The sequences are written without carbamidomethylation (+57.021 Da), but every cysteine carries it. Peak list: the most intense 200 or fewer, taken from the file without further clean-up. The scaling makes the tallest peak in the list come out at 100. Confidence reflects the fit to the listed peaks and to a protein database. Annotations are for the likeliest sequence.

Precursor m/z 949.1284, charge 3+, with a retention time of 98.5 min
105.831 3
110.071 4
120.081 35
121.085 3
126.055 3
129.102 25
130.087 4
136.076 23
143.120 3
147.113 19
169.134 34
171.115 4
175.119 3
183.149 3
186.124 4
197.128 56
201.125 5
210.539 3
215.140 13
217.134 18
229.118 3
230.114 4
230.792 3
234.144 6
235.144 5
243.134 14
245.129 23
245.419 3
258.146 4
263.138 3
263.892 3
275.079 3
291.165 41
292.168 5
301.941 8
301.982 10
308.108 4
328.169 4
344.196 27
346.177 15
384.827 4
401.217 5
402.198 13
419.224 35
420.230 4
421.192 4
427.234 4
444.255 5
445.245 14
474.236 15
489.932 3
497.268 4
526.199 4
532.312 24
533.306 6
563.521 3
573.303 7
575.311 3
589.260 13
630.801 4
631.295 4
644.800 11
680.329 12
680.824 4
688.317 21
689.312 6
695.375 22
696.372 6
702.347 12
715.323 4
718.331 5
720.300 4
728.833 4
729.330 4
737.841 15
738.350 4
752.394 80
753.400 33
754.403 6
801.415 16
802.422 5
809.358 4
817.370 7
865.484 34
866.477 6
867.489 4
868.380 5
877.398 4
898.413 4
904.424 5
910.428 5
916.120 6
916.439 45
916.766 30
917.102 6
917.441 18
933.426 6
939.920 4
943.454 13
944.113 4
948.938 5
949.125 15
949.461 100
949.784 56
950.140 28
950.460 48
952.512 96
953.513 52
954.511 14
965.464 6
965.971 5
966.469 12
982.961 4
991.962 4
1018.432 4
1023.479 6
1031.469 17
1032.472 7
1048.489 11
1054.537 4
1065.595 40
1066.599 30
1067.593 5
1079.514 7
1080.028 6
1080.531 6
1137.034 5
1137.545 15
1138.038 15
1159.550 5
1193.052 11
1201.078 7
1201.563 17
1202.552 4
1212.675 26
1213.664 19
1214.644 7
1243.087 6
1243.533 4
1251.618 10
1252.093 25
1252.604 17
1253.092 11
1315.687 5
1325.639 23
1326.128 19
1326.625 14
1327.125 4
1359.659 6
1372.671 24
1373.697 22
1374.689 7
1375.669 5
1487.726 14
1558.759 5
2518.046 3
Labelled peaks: 952.512 (y9), 752.394 (y7), 197.128 (b2), 953.513 (y9 isotope), 916.439 (b8), 291.165 (y3), 1065.595 (y10), 120.081 (imm(F)), 419.224 (y4), 865.484 (y8), 169.134 (a2), 753.400 (y7 isotope), 1066.599 (y10 isotope), 344.196 (b3), 1212.675 (y11), 129.102 (y1-H2O), 1372.671 (y12), 532.312 (y5), 245.129 (int PF), 136.076 (imm(Y)), 695.375 (y6), 688.317 (b6), 147.113 (y1), 917.441 (b8 isotope), 217.134 (int PF-CO), 1031.469 (b9), 801.415 (b7), 949.125 (precursor 3+), 346.177 (int PFT), 474.236 (int PFTQ), 445.245 (b4), 954.511 (y9 2nd isotope), 943.454 (precursor-NH3 3+), 589.260 (int PFTQD), 402.198 (y4-NH3), 702.347 (int PFTQDI), 680.329 (b12 2+), 966.469 (y17 2+ 2nd isotope), 644.800 (b11 2+), 1251.618 (y22 2+), 817.370 (b14 2+), 1079.514 (y19 2+), 1032.472 (b9 isotope), 1201.078 (y21 2+), 573.303 (b5), 1243.087 (y22-NH3 2+), 965.464 (y17 2+), 696.372 (y6 isotope), 1359.659 (b12), 754.403 (y7 2nd isotope), 234.144 (y2), 533.306 (y10 2+), 1137.034 (y20 2+), 201.125 (int LS), 401.217 (y4-H2O), 965.971 (y17 2+ isotope), 802.422 (b7 isotope), 292.168 (y3 isotope), 1159.550 (b10), 1067.593 (y10 2nd isotope), 427.234 (b4-H2O), 420.230 (y4 isotope), 728.833 (b13-NH3 2+), 130.087 (y1-NH3), 421.192 (int CFL), 729.330 (b13-NH3 2+ isotope), 308.108 (int CF), 898.413 (b8-H2O), 230.114 (int TQ), 258.146 (y5-NH3 2+), 229.118 (int DI), 121.085 (imm(F) isotope), 275.079 (int NC)
Proposed peptide: VPFTQDIDDKEANCFLSLGYIQGSK
Assignment confidence: secure, 99%
Next best: none close
Formula: C126H193N31O42S
Precursor mass error: -0.2 ppm
Matched intensity: 61%
Cleavages seen: 23 of 24

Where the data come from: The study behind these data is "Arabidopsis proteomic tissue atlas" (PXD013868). Sample species: Arabidopsis thaliana. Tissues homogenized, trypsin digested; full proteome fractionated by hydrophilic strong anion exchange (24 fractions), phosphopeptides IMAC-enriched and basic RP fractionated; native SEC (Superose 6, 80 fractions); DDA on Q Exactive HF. Sample conditions: strain: Columbia-0; genotype: wild type. The sample was digested using trypsin. Data were collected with HCD fragmentation on Q Exactive HF.